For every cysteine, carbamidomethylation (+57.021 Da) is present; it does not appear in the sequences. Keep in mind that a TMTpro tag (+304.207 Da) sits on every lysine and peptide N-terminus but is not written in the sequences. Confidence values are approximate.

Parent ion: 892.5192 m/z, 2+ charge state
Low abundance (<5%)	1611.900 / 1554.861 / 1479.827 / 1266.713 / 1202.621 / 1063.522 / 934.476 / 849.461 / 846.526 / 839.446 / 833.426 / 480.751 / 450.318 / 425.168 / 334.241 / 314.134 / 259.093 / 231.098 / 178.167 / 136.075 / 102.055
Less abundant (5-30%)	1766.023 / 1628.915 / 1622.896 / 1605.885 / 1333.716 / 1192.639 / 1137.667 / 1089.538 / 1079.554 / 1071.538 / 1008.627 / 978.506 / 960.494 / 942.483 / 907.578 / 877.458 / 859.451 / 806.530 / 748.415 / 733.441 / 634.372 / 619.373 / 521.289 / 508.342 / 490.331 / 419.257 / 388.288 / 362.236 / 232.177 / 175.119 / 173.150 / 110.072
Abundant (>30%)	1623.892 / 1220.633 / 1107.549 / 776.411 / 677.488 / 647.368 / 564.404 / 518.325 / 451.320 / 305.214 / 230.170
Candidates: {"GGVEETTELLK": "99%"}
Molecular formula: C66[13C]14H136N14[15N]4O26
Explained intensity: 71%
Bond coverage: 10 of 10
Source protein: Aldehyde dehydrogenase family 3 member A2 (ALDH3A2, P51648)
Protein positions: 165-175
Cleavage: one end was not made by the enzyme
Annotated peaks: immonium E (102.06) | int. ET (231.10) | int. EE (259.09) | intact tag (305.21) | a1 (334.24) | b1 (362.24) | b2 (419.26) | y1 (451.32) | a3 (490.33) | b3 (518.33) | y2 (564.40) | a4 (619.37) | b4 (647.37) | y3 (677.49) | a5 (748.42) | b5 (776.41) | y4 (806.53) | a6 (849.46) | b6-H2O (859.45) | b6 (877.46) | y5 (907.58) | b7-H2O (960.49) | b7 (978.51) | y6 (1008.63) | a8 (1079.55) | b8-H2O (1089.54) | b8 (1107.55) | y7 (1137.67) | a9 (1192.64) | b9-H2O (1202.62) | b9 (1220.63) | y8 (1266.71) | b10 (1333.72)

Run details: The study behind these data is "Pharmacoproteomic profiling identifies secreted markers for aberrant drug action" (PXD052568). The sample originates from Homo sapiens. Conditions of this sample: strain: HepaRG. The protein sample was treated with trypsin for digestion.